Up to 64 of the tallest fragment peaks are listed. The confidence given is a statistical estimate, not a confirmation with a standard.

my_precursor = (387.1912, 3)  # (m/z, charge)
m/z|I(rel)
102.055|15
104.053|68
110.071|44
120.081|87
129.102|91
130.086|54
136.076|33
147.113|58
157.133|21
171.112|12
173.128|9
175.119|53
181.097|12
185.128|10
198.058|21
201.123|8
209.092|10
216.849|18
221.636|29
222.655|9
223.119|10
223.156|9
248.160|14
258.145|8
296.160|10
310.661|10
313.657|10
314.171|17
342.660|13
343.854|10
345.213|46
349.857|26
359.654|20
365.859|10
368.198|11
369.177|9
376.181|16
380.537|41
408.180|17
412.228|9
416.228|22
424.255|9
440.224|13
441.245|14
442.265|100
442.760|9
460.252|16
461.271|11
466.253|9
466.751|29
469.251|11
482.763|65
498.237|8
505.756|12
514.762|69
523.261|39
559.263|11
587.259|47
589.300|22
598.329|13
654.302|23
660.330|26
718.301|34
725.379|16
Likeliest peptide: MM[+15.9949]RPGEPPTK
ID confidence: 0.80
Alternatives: M[+15.9949]MRPGEPPTK (0.20)
Precursor neutral mass: 1158.552 Da
Peak labels (best match):
| m/z | ion |
|---|---|
| 102.055 | imm(E) |
| 104.053 | imm(M) |
| 129.102 | y1-H2O |
| 130.086 | y1-NH3 |
| 147.113 | y1 |
| 209.092 | b3-H2O++ |
| 221.636 | y4++ |
| 248.160 | y2 |
| 296.160 | internal PPT |
| 345.213 | y3 |
| 359.654 | b6++ |
| 365.859 | p-CH4SO+++ |
| 408.180 | b7++ |
| 424.255 | y4-H2O |
| 440.224 | internal RPGE |
| 441.245 | y8++ |
| 442.265 | y4 |
| 482.763 | y9-CH4SO++ |
| 505.756 | y9-H2O++ |
| 514.762 | y9++ |
| 654.302 | b6-CH4SO |
| 718.301 | b6 |
| 725.379 | y7 |

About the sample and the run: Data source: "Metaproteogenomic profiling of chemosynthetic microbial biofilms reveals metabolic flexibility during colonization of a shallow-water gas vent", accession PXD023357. Metaproteogenomic study of filamentous chemosynthetic microbial biofilms at a shallow-water CO2/H2S gas vent, comparing a young biofilm (grown 4 days on glass slides) with an established filament community on rocks. One sample of each stage was analysed by label-free metaproteomics, with metagenomes used for protein identification. Sample details: organism: microbial mat metagenome (Epsilon- and Gammaproteobacteria); material: filamentous microbial biofilm; setting: shallow-water marine gas vent, about 3 m depth; extract: total protein, Laemmli buffer and urea, in-gel trypsin digest; method: label-free nanoLC-MS/MS, C18, Q Exactive HF, data-dependent acquisition. Cleavage enzyme: trypsin.